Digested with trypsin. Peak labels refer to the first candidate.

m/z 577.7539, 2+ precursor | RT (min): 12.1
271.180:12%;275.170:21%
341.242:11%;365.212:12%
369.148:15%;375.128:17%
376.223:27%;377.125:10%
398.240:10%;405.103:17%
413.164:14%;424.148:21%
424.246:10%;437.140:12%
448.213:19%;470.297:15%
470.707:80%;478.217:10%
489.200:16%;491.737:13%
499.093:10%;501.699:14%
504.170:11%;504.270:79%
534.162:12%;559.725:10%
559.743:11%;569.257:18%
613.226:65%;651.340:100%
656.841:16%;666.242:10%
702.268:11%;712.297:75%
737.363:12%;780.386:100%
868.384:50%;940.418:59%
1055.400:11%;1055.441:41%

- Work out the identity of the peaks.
  275.170 y3, 376.223 y4, 504.270 y6, 651.340 y7, 780.386 y8, 940.418 y9, 470.707 y9^2, 1055.441 y10, 375.128 b3, 504.170 b4, 569.257 p-NH3^2, 405.103 internal DC[Carbamidomethyl]E

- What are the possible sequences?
  VDC[Carbamidomethyl]EFGATAGK
Match confidence: very high, 99%

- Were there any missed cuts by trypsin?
  Missed sites: 0.

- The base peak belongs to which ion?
  What appears at m/z 780.386 is y8, namely the last 8 residues (EFGATAGK), charge 1+.

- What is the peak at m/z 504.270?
  m/z 504.270 = y6; the last 6 residues (GATAGK), charge 1+.

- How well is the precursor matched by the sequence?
  A theoretical m/z of 577.7610 puts the error at -12.2 ppm.